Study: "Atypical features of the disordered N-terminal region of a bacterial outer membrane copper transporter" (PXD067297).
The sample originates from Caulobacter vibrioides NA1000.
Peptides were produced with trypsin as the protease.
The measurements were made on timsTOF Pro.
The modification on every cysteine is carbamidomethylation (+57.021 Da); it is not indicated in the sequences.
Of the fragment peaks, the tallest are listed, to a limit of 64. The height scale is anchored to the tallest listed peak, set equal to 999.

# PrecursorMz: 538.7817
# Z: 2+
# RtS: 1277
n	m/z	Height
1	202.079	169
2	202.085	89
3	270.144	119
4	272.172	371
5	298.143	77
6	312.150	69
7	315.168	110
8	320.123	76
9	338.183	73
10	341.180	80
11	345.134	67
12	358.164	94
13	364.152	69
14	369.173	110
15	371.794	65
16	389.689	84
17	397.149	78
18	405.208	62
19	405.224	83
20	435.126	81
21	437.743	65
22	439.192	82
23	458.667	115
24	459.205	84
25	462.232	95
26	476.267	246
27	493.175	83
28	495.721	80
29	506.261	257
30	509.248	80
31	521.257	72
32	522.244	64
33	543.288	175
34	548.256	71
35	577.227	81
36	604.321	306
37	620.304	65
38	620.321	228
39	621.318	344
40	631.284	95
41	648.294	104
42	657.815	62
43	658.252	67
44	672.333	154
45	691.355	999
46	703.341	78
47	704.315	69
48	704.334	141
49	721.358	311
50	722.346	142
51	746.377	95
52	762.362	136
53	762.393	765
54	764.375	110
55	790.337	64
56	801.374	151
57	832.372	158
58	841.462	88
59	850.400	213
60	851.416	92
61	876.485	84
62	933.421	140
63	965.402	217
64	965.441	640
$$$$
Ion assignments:
ion	m/z
y_3	405.22
y_4	476.27
y_5	604.32
y_6	691.36
y_7	762.39
b_2	202.09
b_3	315.17
b_7	672.33
b_3-NH3	298.14
b_4-NH3	369.17
Putative IDs:
  SNLASQAVMR (confidence 99%)
PTMs: none
Formula: C43H77N15O15S
Monoisotopic mass: 1075.5444 Da
Precursor error: +4.1 ppm
Measured neutral mass: 1075.549 Da
Stretches of unproven order: S1-N2, V8-R10